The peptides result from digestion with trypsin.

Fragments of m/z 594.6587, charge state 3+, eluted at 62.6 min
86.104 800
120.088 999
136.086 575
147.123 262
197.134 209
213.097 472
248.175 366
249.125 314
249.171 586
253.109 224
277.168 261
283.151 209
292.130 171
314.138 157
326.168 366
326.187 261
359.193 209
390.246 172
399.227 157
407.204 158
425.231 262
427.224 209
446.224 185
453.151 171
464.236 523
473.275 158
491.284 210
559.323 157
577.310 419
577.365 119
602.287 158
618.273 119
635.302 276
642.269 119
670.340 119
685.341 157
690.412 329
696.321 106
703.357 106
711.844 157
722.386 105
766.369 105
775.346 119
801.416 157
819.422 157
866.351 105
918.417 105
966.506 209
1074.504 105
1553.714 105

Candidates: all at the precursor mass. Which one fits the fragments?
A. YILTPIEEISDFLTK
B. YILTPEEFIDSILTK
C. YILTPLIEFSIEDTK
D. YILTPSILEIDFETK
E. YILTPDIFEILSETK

E, peptide YILTPDIFEILSETK.

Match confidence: 99%
Identified fragments:
  314.138 internal TPD
  326.168 internal PDI
  359.193 y3-H2O
  390.246 b3
  446.224 y4-H2O
  464.236 y4
  473.275 b4-H2O
  491.284 b4
  559.323 y5-H2O
  577.310 y5
  602.287 internal PDIFE
  685.341 b6-H2O
  690.412 y6
  703.357 b6
  801.416 y7-H2O
  819.422 y7
  966.506 y8
  1074.504 b9-H2O